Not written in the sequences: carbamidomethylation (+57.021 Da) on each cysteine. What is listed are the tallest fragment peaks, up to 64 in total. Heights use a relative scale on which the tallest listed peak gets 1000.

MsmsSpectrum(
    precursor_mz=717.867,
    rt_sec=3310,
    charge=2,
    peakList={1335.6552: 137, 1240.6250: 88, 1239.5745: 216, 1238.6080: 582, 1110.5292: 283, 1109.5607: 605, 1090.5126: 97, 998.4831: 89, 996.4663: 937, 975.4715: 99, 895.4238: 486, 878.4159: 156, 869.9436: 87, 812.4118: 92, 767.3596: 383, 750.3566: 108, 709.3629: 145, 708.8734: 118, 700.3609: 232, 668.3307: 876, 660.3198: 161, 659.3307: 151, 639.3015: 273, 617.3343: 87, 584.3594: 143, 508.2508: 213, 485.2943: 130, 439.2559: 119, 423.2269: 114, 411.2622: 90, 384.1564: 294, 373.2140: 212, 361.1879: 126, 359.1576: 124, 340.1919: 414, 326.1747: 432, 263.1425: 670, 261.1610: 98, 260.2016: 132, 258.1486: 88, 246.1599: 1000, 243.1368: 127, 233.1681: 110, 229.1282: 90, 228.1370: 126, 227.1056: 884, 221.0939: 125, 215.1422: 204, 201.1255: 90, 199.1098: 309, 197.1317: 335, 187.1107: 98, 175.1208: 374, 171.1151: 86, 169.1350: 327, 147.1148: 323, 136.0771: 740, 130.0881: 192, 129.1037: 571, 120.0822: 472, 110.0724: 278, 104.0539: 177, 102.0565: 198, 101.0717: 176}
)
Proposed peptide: VPELTQQMFDAR (very high, 99%)
Monoisotopic mass: 1433.6973 Da
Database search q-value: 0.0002
Source protein: Tubulin beta-6 chain (TUBB6, Q9BUF5)
Residues: 286-297
Protein's organism: Homo sapiens
Precursor neutral mass: 1433.719 Da
Termini: one end was not made by the enzyme
Stretches of unproven order: none
Interpreted peaks:
y2 246.16
y8 996.47
PE internal 227.11
y11^2+ 668.33
y9 1109.56
y10 1238.61
y7 895.42
Imm-F 120.08
b3 326.17
PEL internal 340.19
y6 767.36
y1 175.12
b2 197.13
a2 169.14
PE-CO internal 199.11
y5 639.30
y4 508.25
LT internal 215.14
Imm-E 102.06
Imm-M 104.05
Imm-Q 101.07
y11-H2O^2+ 659.33
precursor-NH3^2+ 709.36
y11 1335.66
EL internal 243.14
y3 361.19
b4 439.26
precursor-H2O^2+ 708.87
y2-NH3 229.13

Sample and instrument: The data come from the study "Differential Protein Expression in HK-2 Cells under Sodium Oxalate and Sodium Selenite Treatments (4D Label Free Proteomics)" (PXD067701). Organism of origin: Homo sapiens. Recorded for this sample: strain: HK-2; material: cells. Enzymatic digestion was performed using trypsin. Peptides were fragmented with HCD and the spectra were recorded on Q Exactive.